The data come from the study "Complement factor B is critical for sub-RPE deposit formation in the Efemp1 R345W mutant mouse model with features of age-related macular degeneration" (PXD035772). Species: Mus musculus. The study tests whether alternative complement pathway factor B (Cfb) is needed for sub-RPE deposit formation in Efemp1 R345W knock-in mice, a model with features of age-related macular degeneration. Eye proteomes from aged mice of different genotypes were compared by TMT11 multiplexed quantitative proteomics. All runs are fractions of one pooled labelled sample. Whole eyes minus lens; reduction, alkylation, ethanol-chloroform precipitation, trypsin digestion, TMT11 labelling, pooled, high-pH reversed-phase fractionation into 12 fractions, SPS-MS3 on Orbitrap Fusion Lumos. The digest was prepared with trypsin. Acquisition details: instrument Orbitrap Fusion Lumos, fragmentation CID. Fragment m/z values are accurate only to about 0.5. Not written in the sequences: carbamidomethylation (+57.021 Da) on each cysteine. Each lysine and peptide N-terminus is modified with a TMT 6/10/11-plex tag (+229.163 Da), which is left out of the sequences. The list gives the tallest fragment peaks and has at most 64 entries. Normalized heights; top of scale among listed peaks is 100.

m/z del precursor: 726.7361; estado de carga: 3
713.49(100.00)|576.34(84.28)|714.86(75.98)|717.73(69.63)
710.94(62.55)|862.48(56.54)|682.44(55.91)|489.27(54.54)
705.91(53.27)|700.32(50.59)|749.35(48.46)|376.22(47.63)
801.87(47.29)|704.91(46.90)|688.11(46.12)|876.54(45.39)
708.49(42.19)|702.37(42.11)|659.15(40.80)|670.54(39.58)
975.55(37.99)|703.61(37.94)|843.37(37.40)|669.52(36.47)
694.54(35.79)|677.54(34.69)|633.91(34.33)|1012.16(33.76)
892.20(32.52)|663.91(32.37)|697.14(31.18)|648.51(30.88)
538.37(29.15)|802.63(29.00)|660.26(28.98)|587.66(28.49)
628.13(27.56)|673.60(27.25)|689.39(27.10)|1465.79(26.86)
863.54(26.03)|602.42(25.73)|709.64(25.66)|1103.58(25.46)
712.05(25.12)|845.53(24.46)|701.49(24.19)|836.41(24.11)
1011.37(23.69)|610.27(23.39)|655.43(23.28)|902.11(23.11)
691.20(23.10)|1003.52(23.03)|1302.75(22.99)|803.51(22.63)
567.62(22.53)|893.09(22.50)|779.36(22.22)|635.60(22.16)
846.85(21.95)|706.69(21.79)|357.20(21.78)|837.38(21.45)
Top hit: DEFQLLQAQYHSLK
Match probability: 99%
Formula: C94[13C]8H158N22[15N]2O28; Calculated mass: 2177.1886 Da; Error: -1.0 ppm; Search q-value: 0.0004; From protein: TLE family member 5 (Tle5, P63002); Protein positions: 31-44; Organism: Mus musculus
Marked peaks: 357.20 y(4)^2; 376.22 y(1); 489.27 y(2); 538.37 y(7)^2; 576.34 y(3); 587.66 b(8)^2; 602.42 y(8)^2; 659.15 y(9)^2; 713.49 y(4); 749.35 b(4); 779.36 y(11)^2; 801.87 b(11)^2; 836.41 b(12)-18^2; 845.53 b(12)^2; 862.48 b(5); 863.54 b(5) isotope; 876.54 y(5); 902.11 b(13)^2; 975.55 b(6); 1103.58 b(7); 1302.75 b(9); 1465.79 b(10)